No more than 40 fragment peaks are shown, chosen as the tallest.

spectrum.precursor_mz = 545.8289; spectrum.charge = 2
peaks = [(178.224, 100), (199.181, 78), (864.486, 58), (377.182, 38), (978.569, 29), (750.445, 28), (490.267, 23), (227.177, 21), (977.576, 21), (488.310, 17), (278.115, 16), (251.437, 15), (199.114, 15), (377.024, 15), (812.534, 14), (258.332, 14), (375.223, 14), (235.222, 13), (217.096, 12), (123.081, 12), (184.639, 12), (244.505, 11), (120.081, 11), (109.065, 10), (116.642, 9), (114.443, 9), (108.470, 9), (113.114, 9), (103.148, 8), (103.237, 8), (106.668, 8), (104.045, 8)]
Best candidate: ILNYVIIDK (prob. 99%)
Formula: C52H87N11O14
Calculated monoisotopic mass: 1089.6434 Da
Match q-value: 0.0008
Organism: Plasmodium berghei
Neutral mass: 1089.643 Da
Order taken from the database: Y4-V5, I7-K9
Annotated peaks:
199.18  a2
227.18  b2
375.22  y3
377.18  internal-NYV
488.31  y4
490.27  internal-LNYV
750.45  y6
864.49  y7
977.58  y8

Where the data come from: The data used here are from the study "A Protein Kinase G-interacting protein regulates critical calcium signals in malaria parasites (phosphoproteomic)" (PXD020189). Biological source: Plasmodium berghei ANKA. Recorded for this sample: strain: ANKA. The protein sample was treated with trypsin for digestion. Spectra were acquired on Orbitrap Fusion Lumos.